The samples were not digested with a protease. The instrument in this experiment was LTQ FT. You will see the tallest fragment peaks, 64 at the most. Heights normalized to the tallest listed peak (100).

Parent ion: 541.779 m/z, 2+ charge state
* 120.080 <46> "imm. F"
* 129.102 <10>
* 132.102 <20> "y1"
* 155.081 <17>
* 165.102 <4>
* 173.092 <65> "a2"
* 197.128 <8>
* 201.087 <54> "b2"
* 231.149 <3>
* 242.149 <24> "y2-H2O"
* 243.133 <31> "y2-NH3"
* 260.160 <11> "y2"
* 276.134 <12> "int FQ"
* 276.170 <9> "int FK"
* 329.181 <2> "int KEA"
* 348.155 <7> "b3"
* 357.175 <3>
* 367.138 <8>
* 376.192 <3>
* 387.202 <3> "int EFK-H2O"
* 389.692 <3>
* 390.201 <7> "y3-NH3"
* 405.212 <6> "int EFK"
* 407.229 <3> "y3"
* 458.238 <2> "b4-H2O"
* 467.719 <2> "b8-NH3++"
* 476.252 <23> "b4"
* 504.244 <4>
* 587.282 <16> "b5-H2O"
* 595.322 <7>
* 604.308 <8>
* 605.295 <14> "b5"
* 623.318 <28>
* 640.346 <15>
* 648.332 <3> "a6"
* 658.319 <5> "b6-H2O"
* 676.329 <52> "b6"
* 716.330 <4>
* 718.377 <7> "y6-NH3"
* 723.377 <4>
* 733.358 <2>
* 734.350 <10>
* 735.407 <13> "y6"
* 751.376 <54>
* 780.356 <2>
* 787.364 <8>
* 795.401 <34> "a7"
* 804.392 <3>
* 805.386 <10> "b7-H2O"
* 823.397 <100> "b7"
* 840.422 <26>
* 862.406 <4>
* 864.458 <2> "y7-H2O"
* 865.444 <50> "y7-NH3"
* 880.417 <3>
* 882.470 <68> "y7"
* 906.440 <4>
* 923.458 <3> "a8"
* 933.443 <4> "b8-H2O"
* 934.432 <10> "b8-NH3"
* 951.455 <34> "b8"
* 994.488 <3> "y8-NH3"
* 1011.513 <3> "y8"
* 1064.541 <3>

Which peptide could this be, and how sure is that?
AEFKEAFQL (prob. 0.99)

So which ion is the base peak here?
m/z 823.397 corresponds to b7, i.e. the first 7 residues (AEFKEAF), charge 1+.

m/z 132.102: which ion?
What appears at m/z 132.102 is y1, namely the last residue (L), charge 1+.

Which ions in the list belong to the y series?
y1, y2, y3, y6, y7 and y8.

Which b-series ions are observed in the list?
b2, b3, b4, b5, b6, b7 and b8.